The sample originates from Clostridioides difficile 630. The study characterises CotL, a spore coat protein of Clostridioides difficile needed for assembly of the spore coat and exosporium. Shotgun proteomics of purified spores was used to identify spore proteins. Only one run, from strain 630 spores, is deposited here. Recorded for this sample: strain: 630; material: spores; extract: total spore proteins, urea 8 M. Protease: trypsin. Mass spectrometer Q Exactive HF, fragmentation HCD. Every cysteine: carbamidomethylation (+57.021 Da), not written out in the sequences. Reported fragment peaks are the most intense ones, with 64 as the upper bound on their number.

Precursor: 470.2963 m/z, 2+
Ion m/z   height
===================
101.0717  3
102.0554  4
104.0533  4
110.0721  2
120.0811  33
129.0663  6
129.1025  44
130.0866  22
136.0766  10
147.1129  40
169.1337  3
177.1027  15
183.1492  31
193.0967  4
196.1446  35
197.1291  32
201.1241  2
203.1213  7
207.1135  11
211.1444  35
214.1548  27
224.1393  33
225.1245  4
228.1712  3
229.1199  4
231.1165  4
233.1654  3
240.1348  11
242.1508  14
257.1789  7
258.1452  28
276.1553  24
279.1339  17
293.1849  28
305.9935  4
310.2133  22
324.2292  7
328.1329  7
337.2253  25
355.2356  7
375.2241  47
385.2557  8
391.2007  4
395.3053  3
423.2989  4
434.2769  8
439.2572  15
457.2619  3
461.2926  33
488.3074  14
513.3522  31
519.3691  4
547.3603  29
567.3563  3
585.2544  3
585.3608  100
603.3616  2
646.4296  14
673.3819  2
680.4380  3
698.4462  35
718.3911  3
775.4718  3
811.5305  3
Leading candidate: QLLPIVEK - high
Precursor error: -2.1 ppm | Matched intensity: 72% | Bonds covered: 7 of 7 | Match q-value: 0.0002 | Protein's organism: Clostridioides difficile | Neutral mass: 938.578 Da
Fragment ions: y5+ 585.3608; y3+ 375.2241; y1-H2O+ 129.1025; y1+ 147.1129; y6+ 698.4462; LP internal 211.1444; b2-H2O+ 224.1393; precursor-H2O++ 461.2926; LP-CO internal 183.1492; b5-H2O+ 547.3603; y5++ 293.1849; y2-H2O+ 258.1452; a2+ 214.1548; b3-H2O+ 337.2253; y2+ 276.1553; y1-NH3+ 130.0866; PIV internal 310.2133; PIVE internal 439.2572; b2+ 242.1508; y4+ 488.3074; b6-H2O+ 646.4296; b4-H2O+ 434.2769; LLP internal 324.2292; b3+ 355.2356; VE internal 229.1199; b2-NH3+ 225.1245; LPIV internal 423.2989; immonium E 102.0554; y5-H2O+ 567.3563; b7-H2O+ 775.4718; a1+ 101.0717; y7+ 811.5305; y6-H2O+ 680.4380; VE-CO internal 201.1241